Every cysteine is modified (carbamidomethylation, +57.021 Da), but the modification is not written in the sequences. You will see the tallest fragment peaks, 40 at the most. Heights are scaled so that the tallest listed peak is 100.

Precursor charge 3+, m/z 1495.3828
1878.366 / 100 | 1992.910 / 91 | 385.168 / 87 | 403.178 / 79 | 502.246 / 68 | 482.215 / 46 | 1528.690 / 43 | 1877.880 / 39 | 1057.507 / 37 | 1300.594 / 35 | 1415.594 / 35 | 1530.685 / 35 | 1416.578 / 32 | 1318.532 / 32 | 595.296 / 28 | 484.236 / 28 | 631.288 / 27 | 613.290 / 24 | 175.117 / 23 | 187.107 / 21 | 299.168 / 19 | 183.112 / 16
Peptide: VSDTVVEPYNATLSVHQLVENADEVM[Oxidation]VLDNEALYDICFR [fairly confident]
Modified residues: oxidation on M26 | Chemical formula: C195H303N49O68S2 | Theoretical neutral mass: 4483.1199 Da | Precursor error: +1.5 ppm | Share of listed intensity explained: 80%
Peak labels:
- 175.117: y1
- 187.107: b2
- 385.168: b4-H2O
- 403.178: b4
- 482.215: y3
- 484.236: b5-H2O
- 502.246: b5
- 595.296: y4
- 1057.507: y8
- 1300.594: y10
- 1415.594: y11
- 1528.690: y12
- 1877.880: y32^2
- 1878.366: y32^2 isotope
- 1992.910: b36-H2O^2

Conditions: The proteins had been digested by trypsin. Note that the instrument was Q Exactive.